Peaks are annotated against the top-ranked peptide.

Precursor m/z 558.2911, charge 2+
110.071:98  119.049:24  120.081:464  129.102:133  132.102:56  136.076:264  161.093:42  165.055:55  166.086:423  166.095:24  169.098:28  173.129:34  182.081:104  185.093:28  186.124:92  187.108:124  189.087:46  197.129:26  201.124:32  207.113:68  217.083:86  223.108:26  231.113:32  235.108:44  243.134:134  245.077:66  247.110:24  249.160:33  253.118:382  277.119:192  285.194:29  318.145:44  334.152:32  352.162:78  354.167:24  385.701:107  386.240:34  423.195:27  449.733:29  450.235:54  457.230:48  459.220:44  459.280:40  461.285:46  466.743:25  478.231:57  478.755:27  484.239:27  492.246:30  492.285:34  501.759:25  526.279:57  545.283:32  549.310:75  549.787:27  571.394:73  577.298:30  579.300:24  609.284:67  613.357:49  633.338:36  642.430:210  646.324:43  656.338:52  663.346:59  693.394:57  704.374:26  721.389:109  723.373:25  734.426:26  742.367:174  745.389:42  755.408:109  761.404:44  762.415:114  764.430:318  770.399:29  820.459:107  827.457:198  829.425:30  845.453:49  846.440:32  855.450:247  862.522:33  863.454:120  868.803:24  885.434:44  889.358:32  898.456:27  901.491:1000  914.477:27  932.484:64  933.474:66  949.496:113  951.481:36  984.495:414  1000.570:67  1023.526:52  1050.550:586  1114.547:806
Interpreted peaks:
imm(F)	120.081
imm(Y)	136.076
y1	166.086
b2-17	169.098
b2	186.124
y2-18	235.108
y2	253.118
b3	285.194
y3	354.167
b4	386.240
b9-18(2+)	466.743
internal VTYN	478.231
internal KVTY	492.285
b6-17	646.324
b6	663.346
b7-17	745.389
b7	762.415
b8-18	845.453
b8-17	846.440
b9-18	932.484
b9-17	933.474
Best candidate: GKVTYNVTSF (99%)
Elemental formula: C51H78N12O16
Calculated mass: 1114.5659 Da
Mass error: +1.6 ppm
Backbone bonds with an ion: 7 of 9
Protein's organism: Homo sapiens
Residues the ladder does not order: G1-K2, Y5-N6

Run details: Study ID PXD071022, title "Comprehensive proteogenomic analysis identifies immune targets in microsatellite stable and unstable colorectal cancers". The biological material was derived from Homo sapiens. The sample: material: primary tumor tissue (colon); clinical group: colorectal adenocarcinoma; extract: HLA class I peptides (W6/32 immunoprecipitation). Digestion enzyme: none used. The mass spectrometer used for acquisition was Orbitrap Ascend.